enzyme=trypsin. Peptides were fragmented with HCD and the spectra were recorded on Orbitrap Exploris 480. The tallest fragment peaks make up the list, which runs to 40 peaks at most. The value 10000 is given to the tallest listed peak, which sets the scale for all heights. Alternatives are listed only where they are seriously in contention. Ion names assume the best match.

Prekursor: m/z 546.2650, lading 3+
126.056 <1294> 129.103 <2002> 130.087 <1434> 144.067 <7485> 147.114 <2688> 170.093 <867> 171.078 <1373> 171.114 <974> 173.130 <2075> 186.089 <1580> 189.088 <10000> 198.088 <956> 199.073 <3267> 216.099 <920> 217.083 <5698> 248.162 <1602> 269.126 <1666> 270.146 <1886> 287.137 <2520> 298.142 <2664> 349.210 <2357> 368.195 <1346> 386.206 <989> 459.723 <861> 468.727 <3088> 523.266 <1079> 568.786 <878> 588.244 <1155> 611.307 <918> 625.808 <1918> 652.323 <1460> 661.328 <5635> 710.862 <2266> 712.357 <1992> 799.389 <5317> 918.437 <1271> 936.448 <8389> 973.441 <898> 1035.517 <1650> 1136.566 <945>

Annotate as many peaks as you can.
  147.114 y1
  248.162 y2
  349.210 y3
  611.307 y5
  712.357 y6
  799.389 y7
  936.448 y8
  468.727 y8^2+
  1035.517 y9
  1136.566 y10
  568.786 y10^2+
  625.808 y11^2+
  661.328 y12^2+
  710.862 y13^2+
  217.083 b2
  129.103 y1-H2O
  130.087 y1-NH3
  918.437 y8-H2O
  459.723 y8-H2O^2+
  652.323 y12-H2O^2+
  199.073 b2-H2O
  298.142 b3-H2O
  189.088 a2
  171.114 int(VA)
  186.089 int(AN)
  198.088 int(NT-H2O)
  216.099 int(NT)
  269.126 int(ANT-H2O)
  287.137 int(ANT)
  386.206 int(TVAN)

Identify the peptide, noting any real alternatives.
* DTVANTVHSTFDTTK	99%

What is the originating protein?
Perilipin-4-like isoform X1 (LOC113502218, A0A7E5WFK9), residues 555 to 569.

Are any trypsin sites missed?
Count: 0.

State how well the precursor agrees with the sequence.
The error is -0.5 ppm relative to the theoretical m/z of 546.2653.